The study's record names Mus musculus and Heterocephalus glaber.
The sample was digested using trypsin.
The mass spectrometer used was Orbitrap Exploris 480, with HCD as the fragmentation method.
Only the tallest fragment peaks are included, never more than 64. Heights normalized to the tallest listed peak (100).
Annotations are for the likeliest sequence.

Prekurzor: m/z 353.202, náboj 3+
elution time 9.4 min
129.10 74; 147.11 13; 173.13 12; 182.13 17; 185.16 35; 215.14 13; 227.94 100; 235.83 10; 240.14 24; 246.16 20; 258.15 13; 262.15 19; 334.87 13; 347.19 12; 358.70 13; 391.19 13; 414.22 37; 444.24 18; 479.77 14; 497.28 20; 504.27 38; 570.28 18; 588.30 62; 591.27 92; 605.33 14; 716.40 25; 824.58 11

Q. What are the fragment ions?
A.
  129.10 y1-18
  147.11 y1
  185.16 a2
  258.15 y2-18
  347.19 y3
  358.70 y7^2+
  414.22 y8-18^2+
  479.77 y9^2+
  588.30 y6
  716.40 y7

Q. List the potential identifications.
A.
#1 VIEKGSPAEK [almost certain]

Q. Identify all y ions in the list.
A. y1, y3, y6, y7 and y9.